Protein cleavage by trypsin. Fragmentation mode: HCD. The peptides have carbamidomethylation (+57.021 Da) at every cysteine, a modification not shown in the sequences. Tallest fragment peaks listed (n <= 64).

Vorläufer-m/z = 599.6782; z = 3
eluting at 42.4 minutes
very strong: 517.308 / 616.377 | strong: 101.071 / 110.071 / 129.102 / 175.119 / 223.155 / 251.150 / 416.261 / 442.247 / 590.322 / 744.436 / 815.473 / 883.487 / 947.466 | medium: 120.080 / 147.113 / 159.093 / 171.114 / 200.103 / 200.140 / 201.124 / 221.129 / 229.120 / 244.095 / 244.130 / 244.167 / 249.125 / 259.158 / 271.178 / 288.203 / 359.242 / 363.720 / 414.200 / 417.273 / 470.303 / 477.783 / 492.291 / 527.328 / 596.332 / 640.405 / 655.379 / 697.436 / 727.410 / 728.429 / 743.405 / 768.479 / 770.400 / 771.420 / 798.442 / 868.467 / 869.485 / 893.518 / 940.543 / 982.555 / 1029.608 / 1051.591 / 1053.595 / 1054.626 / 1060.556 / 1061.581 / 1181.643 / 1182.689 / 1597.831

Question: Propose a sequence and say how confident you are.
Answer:
1) LDKLGLGADVAQVTGALR	confident, 99%

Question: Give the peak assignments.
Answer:
ion	m/z
y1	175.119
y2	288.203
y3	359.242
y4	416.261
y5	517.308
y5++	259.158
y6	616.377
y7	744.436
y8	815.473
b2	229.120
b4	470.303
b6	640.405
b9	883.487
b9++	442.247
b10	982.555
b11	1053.595
b12	1181.643
y2-NH3	271.178
y7-NH3	727.410
y7-H2O++	363.720
y8-NH3	798.442
a2	201.124
internal LG	171.114
internal AQ	200.103
internal GAD	244.095
internal DK	244.130
internal DVAQ	414.200
immonium Q	101.071

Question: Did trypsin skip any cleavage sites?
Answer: 1 missed, following K3.

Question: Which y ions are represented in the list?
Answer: y1, y2, y3, y4, y5, y6, y7 and y8.

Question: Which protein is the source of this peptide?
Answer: Matrix metalloproteinase-9 (MMP9, P14780), residues 601 to 618.

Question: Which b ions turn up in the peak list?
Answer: b2, b4, b6, b9, b10, b11 and b12.